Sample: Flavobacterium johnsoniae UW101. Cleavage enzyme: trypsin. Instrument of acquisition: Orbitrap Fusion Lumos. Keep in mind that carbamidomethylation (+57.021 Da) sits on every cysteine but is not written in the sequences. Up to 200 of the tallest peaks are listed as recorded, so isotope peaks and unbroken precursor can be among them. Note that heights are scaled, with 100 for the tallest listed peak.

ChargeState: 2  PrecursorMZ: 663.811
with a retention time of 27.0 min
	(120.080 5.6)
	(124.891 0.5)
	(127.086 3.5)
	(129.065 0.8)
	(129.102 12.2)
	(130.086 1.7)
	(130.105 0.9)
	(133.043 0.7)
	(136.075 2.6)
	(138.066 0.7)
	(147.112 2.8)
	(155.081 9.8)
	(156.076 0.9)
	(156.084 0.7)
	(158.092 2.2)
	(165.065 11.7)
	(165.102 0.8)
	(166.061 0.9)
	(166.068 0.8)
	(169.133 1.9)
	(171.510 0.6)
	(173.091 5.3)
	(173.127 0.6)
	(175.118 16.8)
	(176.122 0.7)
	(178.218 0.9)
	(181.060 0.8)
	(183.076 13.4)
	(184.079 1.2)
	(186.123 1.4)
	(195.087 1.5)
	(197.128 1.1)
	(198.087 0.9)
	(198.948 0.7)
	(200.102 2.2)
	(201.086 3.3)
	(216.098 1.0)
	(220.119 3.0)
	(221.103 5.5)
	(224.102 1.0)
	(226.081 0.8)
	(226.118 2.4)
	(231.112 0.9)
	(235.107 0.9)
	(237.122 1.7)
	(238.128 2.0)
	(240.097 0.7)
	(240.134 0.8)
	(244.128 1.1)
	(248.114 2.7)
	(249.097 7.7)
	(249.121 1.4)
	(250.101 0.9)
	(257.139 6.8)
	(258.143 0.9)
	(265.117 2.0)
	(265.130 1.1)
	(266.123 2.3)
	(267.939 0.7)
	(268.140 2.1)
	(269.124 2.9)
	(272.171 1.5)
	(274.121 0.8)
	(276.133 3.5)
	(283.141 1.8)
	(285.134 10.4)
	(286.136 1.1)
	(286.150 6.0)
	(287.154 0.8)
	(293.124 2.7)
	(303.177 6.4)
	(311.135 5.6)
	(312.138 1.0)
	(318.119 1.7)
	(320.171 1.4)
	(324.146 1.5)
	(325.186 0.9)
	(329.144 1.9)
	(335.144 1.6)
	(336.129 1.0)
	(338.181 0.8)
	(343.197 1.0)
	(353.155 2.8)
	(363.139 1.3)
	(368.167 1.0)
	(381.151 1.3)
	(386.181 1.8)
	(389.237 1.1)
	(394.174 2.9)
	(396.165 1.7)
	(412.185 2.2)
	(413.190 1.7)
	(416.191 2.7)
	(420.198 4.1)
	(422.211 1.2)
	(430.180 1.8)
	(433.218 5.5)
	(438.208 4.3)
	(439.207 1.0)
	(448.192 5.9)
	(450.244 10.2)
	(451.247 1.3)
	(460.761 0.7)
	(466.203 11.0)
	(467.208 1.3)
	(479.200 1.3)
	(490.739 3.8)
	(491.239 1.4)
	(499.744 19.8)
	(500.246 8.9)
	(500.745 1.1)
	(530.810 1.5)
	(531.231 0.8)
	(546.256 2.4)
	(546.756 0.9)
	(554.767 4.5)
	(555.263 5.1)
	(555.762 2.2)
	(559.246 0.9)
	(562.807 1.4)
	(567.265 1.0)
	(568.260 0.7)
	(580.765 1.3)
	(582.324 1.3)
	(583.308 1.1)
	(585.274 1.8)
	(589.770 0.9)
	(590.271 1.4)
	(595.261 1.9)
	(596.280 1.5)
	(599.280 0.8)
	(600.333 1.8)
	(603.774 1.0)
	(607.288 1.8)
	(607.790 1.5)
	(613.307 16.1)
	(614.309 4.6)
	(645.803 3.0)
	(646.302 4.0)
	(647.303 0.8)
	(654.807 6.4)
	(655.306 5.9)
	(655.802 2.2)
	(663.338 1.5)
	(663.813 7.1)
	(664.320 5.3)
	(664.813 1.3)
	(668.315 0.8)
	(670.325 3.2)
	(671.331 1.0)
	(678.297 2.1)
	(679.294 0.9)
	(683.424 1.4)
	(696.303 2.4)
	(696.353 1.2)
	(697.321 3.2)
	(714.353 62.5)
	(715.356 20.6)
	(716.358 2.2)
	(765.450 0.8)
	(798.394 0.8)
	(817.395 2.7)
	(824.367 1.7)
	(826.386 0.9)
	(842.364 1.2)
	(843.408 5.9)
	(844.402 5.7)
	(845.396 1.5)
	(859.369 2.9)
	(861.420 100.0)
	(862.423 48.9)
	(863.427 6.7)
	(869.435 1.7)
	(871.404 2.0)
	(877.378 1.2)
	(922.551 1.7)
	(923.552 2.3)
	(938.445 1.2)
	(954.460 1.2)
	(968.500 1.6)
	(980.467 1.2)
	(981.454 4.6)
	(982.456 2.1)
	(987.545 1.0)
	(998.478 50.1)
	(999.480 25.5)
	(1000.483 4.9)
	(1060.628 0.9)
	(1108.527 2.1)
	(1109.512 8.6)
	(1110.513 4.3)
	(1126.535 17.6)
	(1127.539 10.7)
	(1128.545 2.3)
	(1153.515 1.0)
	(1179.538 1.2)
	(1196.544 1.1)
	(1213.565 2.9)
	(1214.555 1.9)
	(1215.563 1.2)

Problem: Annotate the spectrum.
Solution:
| m/z | ion |
|---|---|
| 175.118 | y1 +R |
| 303.177 | y2 +Q |
| 450.244 | y3 +F |
| 613.307 | y4 +Y |
| 714.353 | y5 +T |
| 861.420 | y6 +F |
| 998.478 | y7 +H |
| 499.744 | y7++ |
| 1126.535 | y8 +Q |
| 1213.565 | y9 +S |
| 607.288 | y9++ |
| 201.086 | b2 +[+42.0106]-AS |
| 329.144 | b3 +Q |
| 466.203 | b4 +H |
| 877.378 | b7 +FTY |
| 158.092 | y1-NH3 |
| 286.150 | y2-NH3 |
| 433.218 | y3-NH3 |
| 596.280 | y4-NH3 |
| 697.321 | y5-NH3 |
| 843.408 | y6-H2O |
| 422.211 | y6-H2O++ |
| 980.467 | y7-H2O |
| 981.454 | y7-NH3 |
| 490.739 | y7-H2O++ |
| 1108.527 | y8-H2O |
| 1109.512 | y8-NH3 |
| 554.767 | y8-H2O++ |
| 555.263 | y8-NH3++ |
| 1196.544 | y9-NH3 |
| 183.076 | b2-H2O |
| 311.135 | b3-H2O |
| 448.192 | b4-H2O |
| 595.261 | b5-H2O |
| 696.303 | b6-H2O |
| 859.369 | b7-H2O |
| 173.091 | a2 |
| 438.208 | a4 |
| 654.807 | precursor-H2O++ |
| 663.813 | precursor++ |
| 198.087 | SQ-H2O internal |
| 216.098 | SQ internal |
| 231.112 | FT-H2O internal |
| 237.122 | TY-CO internal |
| 238.128 | QH-CO internal |
| 249.121 | FT internal |
| 257.139 | HF-CO internal |
| 265.117 | TY internal |
| 266.123 | QH internal |
| 276.133 | FQ internal |
| 285.134 | HF internal |
| 335.144 | SQH-H2O internal |
| 353.155 | SQH internal |
| 368.167 | HFT-H2O internal |
| 386.181 | HFT internal |
| 394.174 | FTY-H2O internal |
| 412.185 | FTY internal |
| 413.190 | QHF internal |
| 120.080 | F immonium |
| 136.075 | Y immonium |
| 176.122 | y1 isotope |
| 184.079 | b2-H2O isotope |
| 258.143 | HF-CO internal isotope |
| 286.136 | HF internal isotope |
| 287.154 | y2-NH3 isotope |
| 312.138 | b3-H2O isotope |
| 439.207 | a4 isotope |
| 451.247 | y3 isotope |
| 467.208 | b4 isotope |
| 491.239 | y7-H2O++ isotope |
| 500.246 | y7++ isotope |
| 500.745 | y7++ 2nd isotope |
| 555.762 | y8-NH3++ isotope |
| 607.790 | y9++ isotope |
| 614.309 | y4 isotope |
| 655.306 | precursor-H2O++ isotope |
| 655.802 | precursor-H2O++ 2nd isotope |
| 664.320 | precursor++ isotope |
| 715.356 | y5 isotope |
| 716.358 | y5 2nd isotope |
| 862.423 | y6 isotope |
| 863.427 | y6 2nd isotope |
| 982.456 | y7-NH3 isotope |
| 999.480 | y7 isotope |
| 1000.483 | y7 2nd isotope |
| 1110.513 | y8-NH3 isotope |
| 1127.539 | y8 isotope |
| 1128.545 | y8 2nd isotope |

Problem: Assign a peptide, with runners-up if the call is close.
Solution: [+42.0106]-ASQHFTYFQR
Confidence: good, 90%

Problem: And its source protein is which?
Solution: Outermembrane protein (Fjoh_3514, A5FE38), residues 282 to 291.

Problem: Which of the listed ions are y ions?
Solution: y1, y2, y3, y4, y5, y6, y7, y8 and y9.

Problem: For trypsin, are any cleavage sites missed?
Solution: It has none.